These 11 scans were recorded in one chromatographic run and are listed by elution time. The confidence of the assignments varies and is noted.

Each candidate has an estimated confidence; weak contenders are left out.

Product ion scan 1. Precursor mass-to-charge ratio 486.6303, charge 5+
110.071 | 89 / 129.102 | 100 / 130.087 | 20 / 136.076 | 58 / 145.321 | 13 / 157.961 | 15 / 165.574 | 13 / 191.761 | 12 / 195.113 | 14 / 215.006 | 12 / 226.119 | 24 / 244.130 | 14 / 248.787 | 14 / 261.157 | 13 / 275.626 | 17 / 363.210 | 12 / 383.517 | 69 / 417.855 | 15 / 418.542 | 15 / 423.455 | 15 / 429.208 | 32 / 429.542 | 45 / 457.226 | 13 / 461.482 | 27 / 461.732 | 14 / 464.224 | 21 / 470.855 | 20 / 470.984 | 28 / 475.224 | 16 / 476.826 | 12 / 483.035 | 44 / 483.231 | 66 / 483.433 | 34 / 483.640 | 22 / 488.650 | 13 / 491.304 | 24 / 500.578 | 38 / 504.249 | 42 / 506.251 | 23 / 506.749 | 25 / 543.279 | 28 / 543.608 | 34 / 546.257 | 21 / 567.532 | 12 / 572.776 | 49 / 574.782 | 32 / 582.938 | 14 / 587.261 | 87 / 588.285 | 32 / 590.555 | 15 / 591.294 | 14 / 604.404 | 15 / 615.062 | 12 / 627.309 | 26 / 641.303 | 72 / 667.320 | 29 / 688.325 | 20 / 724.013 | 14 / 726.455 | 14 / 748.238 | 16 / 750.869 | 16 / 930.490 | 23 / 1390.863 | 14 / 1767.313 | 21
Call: ERWDTNKVDHHTDKYENNK (0.90)
Molecular formula: C103H153N33O36
Annotated peaks: 129.102: y1-H2O+, 110.071: Imm-H, 587.261: b4+, 641.303: b10++, 383.517: y9+++, 483.231: precursor-NH3^5, 136.076: Imm-Y, 572.776: b9++, 429.542: y10+++ M+1, 483.035: precursor-H2O^5, 504.249: y4+, 500.578: y12+++, 483.433: precursor-NH3^5 M+1, 588.285: b14+++, 574.782: y9++, 429.208: y10+++, 667.320: y5+, 543.279: y13+++, 506.749: b8-NH3++, 506.251: y8++, 130.087: y1-NH3+, 244.130: y2-NH3+, 261.157: y2+

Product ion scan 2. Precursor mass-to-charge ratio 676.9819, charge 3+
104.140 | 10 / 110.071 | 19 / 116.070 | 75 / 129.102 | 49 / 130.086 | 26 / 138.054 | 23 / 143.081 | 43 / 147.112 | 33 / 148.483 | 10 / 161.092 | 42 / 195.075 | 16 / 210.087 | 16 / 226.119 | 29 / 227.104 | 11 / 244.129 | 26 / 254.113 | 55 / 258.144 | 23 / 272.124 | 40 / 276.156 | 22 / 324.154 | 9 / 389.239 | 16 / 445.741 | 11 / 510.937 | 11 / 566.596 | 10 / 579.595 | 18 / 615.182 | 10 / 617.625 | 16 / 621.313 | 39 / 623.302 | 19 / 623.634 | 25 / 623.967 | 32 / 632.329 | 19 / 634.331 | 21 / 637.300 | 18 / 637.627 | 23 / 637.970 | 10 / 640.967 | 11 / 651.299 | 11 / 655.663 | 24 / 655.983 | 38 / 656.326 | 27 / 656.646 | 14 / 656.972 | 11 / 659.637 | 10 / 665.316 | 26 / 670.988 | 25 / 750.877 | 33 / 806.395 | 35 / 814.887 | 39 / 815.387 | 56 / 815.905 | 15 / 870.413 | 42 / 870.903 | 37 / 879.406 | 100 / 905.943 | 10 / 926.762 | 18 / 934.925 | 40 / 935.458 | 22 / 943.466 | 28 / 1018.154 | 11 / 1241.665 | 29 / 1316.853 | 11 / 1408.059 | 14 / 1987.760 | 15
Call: (+42.01)-TQEQC(+57.02)VHNETKNELEK (0.90)
Molecular formula: C82H133N25O33S
Annotated peaks: 879.406: y14++, 116.070: a1+, 815.387: y13++ M+1, 254.113: b2-H2O+, 129.102: y1-H2O+, 870.413: y14-H2O++, 934.925: y15-NH3++, 272.124: b2+, 814.887: y13++, 621.313: y10++, 870.903: y14-NH3++, 147.112: y1+, 130.086: y1-NH3+, 244.129: a2+, 670.988: precursor-H2O+++, 258.144: y2-H2O+, 276.156: y2+, 110.071: Imm-H, 632.329: y5+, 389.239: y3+

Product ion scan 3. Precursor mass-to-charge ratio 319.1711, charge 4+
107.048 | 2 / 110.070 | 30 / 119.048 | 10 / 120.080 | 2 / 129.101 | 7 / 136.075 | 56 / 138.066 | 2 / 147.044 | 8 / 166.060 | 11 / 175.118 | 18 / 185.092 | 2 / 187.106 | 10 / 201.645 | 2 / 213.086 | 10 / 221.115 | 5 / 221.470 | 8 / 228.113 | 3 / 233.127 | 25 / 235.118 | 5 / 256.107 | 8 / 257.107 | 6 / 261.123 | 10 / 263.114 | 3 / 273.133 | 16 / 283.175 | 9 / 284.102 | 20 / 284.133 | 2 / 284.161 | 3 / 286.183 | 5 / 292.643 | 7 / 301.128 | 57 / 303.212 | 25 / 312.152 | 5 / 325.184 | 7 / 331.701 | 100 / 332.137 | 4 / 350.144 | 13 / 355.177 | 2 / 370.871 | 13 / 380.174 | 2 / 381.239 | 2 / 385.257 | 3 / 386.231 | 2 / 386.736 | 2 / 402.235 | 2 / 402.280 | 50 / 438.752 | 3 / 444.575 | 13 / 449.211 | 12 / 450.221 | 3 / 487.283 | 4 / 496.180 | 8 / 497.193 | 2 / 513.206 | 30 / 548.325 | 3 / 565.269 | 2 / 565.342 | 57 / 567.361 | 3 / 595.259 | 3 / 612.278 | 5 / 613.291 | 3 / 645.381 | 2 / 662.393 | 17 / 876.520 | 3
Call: YHPDVPYVKR (0.99)
Molecular formula: C60H88N16O15
Annotated peaks: 331.701: y5++, 565.342: y4+, 301.128: b2+, 136.075: Imm-Y, 402.280: y3+, 110.070: Imm-H, 513.206: b4+, 303.212: y2+, 233.127: int PY-CO, 175.118: y1+, 662.393: y5+, 273.133: a2+, 350.144: int HPD, 370.871: y9+++, 449.211: int HPDV, 213.086: int PD, 261.123: int PY, 283.175: y4++, 221.470: y5+++, 325.184: y8+++, 257.107: b4++, 612.278: b5+, 286.183: y2-NH3+, 235.118: int HP, 312.152: int PDV, 385.257: y3-NH3+, 438.752: y7++, 201.645: y3++, 185.092: int PD-CO, 381.239: y6++

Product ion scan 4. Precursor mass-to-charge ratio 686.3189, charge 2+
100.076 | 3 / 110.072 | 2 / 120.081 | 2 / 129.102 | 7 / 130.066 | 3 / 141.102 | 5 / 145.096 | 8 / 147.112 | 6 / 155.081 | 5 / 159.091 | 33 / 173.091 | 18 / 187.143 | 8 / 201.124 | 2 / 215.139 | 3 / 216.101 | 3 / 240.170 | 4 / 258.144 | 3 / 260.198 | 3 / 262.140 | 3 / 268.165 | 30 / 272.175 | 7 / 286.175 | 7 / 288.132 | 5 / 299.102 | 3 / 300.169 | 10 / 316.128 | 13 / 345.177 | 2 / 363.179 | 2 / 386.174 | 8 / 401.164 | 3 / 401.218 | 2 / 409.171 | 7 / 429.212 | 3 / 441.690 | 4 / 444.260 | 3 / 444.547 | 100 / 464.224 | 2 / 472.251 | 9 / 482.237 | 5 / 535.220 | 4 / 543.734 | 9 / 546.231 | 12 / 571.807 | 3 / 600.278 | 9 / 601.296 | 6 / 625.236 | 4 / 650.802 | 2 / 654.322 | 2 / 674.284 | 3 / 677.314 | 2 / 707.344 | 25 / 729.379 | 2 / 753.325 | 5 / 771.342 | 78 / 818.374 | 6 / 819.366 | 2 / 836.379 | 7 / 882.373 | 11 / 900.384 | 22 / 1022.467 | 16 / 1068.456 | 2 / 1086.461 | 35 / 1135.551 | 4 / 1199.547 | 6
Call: ATIWEPQHM(+15.99)DK (0.99)
Molecular formula: C60H90N16O19S
Annotated peaks: 771.342: y6+, 1086.461: y8+, 159.091: Imm-W, 268.165: b3-H2O+, 707.344: y6-CH4SO+, 900.384: y7+, 173.091: b2+, 1022.467: y8-CH4SO+, 316.128: int WE, 546.231: y4+, 882.373: y7-H2O+, 300.169: int IW, 600.278: y9++, 472.251: b4+, 543.734: y8++, 145.096: a2+, 187.143: int TI-CO, 386.174: y6++, 286.175: b3+, 272.175: int IW-CO, 409.171: y3+, 129.102: y1-H2O+, 1199.547: y9+, 147.112: y1+, 601.296: b5+, 288.132: int WE-CO, 753.325: y6-H2O+, 482.237: b8++, 155.081: b2-H2O+, 625.236: int PQHM(+15.99)D, 441.690: y7-H2O++, 1135.551: y9-CH4SO+, 535.220: y8-NH3++, 215.139: int TI, 429.212: int IWE, 444.260: a4+, 262.140: y2+, 674.284: y5+, 654.322: precursor-CH4SO++, 110.072: Imm-H, 1068.456: y8-H2O+, 345.177: y3-CH4SO+, 650.802: y10++, 677.314: precursor-H2O++, 363.179: int PQH, 401.218: int TIW

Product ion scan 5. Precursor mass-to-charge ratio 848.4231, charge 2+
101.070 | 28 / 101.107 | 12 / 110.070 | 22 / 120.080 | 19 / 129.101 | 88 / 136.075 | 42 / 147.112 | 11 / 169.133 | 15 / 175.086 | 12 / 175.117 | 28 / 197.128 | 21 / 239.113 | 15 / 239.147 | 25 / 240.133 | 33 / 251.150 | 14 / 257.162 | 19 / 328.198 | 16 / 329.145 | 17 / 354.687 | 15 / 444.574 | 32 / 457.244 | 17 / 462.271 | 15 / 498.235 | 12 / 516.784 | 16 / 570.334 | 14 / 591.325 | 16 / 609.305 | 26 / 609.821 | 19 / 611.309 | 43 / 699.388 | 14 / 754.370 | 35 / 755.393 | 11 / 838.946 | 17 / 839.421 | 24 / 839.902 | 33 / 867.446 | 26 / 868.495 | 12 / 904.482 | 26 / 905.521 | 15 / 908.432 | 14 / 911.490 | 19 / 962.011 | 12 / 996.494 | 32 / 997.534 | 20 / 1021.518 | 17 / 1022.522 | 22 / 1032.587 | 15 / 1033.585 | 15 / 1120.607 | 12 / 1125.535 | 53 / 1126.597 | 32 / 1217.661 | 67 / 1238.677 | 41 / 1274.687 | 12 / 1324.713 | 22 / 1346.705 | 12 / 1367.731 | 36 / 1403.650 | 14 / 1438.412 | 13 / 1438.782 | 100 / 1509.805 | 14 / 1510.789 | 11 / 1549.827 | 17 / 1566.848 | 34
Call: KQAELEEIYESSIR selected as M+1 (0.90)
Molecular formula: C73H119N19O27
Annotated peaks: 1125.535: y9+, 611.309: y10-NH3++, 136.075: Imm-Y, 754.370: y6+, 240.133: b2-NH3+, 996.494: y8+, 101.070: Imm-Q, 175.117: y1+, 867.446: y7+, 239.147: b2-H2O+, 839.421: precursor-NH3++, 257.162: b2+, 457.244: b4+, 329.145: int QAE, 328.198: b3+, 462.271: y4+, 570.334: b5+, 101.107: a1+

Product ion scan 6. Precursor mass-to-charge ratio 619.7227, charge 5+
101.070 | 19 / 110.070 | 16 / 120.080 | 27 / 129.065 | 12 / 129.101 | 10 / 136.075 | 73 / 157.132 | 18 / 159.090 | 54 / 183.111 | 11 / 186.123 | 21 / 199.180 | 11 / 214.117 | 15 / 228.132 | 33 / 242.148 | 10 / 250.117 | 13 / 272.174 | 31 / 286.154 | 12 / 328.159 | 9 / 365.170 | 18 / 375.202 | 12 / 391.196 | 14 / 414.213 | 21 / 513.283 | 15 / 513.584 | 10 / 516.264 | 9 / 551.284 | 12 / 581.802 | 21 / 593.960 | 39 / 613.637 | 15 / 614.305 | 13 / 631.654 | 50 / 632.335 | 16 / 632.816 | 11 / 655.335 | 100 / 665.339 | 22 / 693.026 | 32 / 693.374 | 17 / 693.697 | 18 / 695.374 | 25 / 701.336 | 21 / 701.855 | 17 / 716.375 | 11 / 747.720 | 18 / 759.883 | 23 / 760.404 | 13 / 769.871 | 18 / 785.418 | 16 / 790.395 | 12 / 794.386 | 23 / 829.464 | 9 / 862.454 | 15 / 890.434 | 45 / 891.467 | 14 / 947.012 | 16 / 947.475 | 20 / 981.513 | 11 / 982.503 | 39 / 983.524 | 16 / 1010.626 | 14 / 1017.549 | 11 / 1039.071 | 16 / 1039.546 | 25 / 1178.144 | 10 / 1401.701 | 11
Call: GAVWLNVNYLALGALHHYGHLEGPHQAR selected as M+1 (0.75); GAVWLNVN(+0.98)YLALGALHHYGHLEGPHQAR (0.05); GAVWLN(+0.98)VNYLALGALHHYGHLEGPHQAR (0.05)
Annotated peaks (best match): 655.335: y18+++, 136.075: Imm-Y, 159.090: Imm-W, 631.654: y17+++, 890.434: y16++, 593.960: y16+++, 982.503: y18++, 228.132: b3+, 693.026: y19+++, 794.386: y7+, 665.339: y6+, 186.123: int NV-CO, 414.213: b4+, 701.336: y12++, 101.070: a2+, 769.871: y13++, 110.070: Imm-H, 214.117: int NV, 391.196: int NYL, 286.154: int VW, 551.284: y10++, 129.065: b2+, 632.816: y11++, 1401.701: y12+, 513.584: y13+++, 242.148: int ALG, 328.159: int NVN

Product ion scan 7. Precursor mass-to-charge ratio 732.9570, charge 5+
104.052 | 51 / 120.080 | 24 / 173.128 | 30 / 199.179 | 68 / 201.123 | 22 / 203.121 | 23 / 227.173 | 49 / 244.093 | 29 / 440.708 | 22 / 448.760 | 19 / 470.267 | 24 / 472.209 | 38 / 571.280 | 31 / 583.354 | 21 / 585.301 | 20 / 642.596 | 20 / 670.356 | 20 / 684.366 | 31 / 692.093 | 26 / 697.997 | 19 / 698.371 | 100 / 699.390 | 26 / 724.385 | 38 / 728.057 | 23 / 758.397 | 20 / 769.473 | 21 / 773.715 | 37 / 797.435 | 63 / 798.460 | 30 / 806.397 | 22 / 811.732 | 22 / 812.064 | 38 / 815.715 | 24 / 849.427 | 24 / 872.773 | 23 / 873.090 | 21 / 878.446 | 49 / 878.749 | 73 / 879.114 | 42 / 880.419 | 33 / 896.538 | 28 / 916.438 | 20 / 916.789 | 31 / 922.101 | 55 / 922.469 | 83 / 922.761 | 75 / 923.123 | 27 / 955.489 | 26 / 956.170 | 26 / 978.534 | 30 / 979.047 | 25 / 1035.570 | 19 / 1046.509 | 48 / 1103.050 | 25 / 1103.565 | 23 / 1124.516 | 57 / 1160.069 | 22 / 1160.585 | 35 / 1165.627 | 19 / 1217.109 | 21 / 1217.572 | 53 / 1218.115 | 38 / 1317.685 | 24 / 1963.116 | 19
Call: ILGADLDVVMSLN(+0.98)NLDEESNKKHPFPC(+57.02)PTSYR (0.50); ILGADLDVVMSLNN(+0.98)LDEESNKKHPFPC(+57.02)PTSYR (0.25); ILGADLDVVMSLNNLDEESNKKHPFPC(+57.02)PTSYR selected as M+1 (0.10); ILGADLDVVMSLNNLDEESN(+0.98)KKHPFPC(+57.02)PTSYR (0.05)
Annotated peaks (best match): 698.371: b7+, 878.749: y22+++, 199.179: a2+, 797.435: b8+, 1124.516: y9+, 1217.572: y20++, 104.052: Imm-M, 227.173: b2+, 1046.509: y17++, 472.209: int NLDE, 773.715: y19+++, 880.419: y7+, 244.093: int GAD, 1103.050: y18++, 1317.685: b24++, 120.080: Imm-F, 470.267: b5+, 1160.069: y19++, 440.708: y7++, 583.354: b6+, 697.997: y17+++

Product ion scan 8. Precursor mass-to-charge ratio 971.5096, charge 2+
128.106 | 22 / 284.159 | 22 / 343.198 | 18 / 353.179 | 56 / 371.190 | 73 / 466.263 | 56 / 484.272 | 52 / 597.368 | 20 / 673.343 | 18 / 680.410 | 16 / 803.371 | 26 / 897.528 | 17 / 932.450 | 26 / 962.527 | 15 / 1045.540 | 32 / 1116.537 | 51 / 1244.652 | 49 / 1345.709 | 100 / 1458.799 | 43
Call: (+42.01)-LAGSLLTQALESHAEGFR (0.90)
Molecular formula: C85H136N24O28
Annotated peaks: 1345.709: b13-H2O+, 371.190: b4+, 466.263: b5-H2O+, 353.179: b4-H2O+, 484.272: b5+, 1116.537: y10+, 803.371: y7+, 284.159: b3+, 128.106: a1+, 343.198: a4+

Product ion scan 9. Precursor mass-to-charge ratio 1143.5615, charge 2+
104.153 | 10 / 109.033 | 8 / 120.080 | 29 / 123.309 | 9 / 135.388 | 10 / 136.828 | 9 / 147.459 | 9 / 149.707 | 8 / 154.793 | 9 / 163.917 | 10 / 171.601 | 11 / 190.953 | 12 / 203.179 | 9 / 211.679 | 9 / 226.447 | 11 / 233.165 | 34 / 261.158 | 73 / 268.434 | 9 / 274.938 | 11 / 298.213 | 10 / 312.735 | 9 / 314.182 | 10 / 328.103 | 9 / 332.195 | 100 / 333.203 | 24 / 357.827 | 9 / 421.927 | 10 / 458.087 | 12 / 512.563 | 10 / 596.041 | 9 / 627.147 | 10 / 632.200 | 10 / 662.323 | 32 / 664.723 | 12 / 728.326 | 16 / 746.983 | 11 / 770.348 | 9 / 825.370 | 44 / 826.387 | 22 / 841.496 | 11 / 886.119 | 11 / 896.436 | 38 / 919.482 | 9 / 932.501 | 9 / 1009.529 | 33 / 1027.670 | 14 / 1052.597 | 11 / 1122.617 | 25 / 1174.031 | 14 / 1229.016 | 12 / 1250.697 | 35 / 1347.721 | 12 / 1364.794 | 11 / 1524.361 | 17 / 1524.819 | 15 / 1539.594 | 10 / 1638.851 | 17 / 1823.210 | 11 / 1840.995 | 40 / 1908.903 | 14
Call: FLAITTDC(+57.02)LQ(+0.98)LLAYGNQESK (0.25); FLAITTDC(+57.02)LQ(+0.98)ILAYGNQESK (0.25); FLAITTDC(+57.02)LQLLAYGNQESK selected as M+1 (0.10); other (0.40)
Annotated peaks (best match): 332.195: b3+, 261.158: b2+, 825.370: y7+, 233.165: a2+, 662.323: y6+, 120.080: Imm-F, 298.213: int LAI, 314.182: b3-H2O+

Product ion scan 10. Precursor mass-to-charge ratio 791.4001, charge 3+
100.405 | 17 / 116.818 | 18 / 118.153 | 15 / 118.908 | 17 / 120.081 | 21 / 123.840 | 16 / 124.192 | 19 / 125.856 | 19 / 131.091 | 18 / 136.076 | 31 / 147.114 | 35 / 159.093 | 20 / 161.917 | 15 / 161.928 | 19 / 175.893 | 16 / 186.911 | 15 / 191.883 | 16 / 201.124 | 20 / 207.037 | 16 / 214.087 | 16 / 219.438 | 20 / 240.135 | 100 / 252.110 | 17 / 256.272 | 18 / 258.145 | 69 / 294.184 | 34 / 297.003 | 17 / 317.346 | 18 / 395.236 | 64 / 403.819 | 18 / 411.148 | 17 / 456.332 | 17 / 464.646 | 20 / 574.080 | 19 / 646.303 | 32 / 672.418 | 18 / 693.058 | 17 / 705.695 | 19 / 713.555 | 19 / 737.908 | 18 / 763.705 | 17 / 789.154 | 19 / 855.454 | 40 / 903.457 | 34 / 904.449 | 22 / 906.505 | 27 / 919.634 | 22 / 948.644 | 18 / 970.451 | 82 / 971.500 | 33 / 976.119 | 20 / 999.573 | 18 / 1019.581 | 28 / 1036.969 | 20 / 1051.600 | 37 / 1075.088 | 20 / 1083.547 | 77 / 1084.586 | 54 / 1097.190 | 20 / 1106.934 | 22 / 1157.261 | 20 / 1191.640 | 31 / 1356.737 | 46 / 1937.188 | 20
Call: GSLLGC(+57.02)SIDISSVLDM(+15.99)EAITFK (0.90)
Molecular formula: C102H170N24O36S2
Annotated peaks: 240.135: b3-H2O+, 970.451: y8+, 1083.547: y9+, 258.145: b3+, 395.236: y3+, 147.114: y1+, 294.184: y2+, 120.081: Imm-F

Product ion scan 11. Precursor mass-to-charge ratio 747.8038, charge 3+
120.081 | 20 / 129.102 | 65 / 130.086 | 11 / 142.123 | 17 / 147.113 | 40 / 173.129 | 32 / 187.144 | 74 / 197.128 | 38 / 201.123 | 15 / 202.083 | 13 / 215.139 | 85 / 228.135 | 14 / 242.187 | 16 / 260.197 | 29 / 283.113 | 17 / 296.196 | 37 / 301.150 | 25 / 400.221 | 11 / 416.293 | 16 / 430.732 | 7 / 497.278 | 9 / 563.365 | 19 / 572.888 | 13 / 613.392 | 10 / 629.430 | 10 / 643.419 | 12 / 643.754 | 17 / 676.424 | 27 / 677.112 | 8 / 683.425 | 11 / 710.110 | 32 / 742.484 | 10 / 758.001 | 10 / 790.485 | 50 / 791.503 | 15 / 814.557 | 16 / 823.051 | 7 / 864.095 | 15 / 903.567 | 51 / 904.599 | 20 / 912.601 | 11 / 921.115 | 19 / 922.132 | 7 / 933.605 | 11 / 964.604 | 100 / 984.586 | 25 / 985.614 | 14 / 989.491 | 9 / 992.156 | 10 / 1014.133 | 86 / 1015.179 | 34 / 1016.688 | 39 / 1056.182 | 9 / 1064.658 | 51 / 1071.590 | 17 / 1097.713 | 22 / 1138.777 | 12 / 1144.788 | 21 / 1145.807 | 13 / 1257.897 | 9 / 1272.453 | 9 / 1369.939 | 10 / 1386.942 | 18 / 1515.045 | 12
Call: LTVSNVLKEIKILNIFGVIK (0.99)
Molecular formula: C106H185N25O27
Annotated peaks: 964.604: y17++, 1014.133: y18++, 215.139: b2+, 187.144: a2+, 129.102: y1-H2O+, 1064.658: y19++, 903.567: y8+, 790.485: y7+, 147.113: y1+, 197.128: b2-H2O+, 296.196: b3-H2O+, 710.110: y19+++, 173.129: int TV-CO, 260.197: y2+, 676.424: y18+++, 984.586: b9+, 301.150: int VSN, 120.081: Imm-F, 563.365: y5+, 416.293: y4+, 242.187: y2-H2O+, 201.123: int TV, 228.135: int LN, 202.083: int SN, 400.221: int VSNV, 130.086: y1-NH3+, 629.430: y11++, 613.392: b11++, 758.001: y13++, 497.278: b5-H2O+

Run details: The sample comes from Homo sapiens. Peptides were generated by digestion with trypsin. The peptide ions were fragmented by HCD.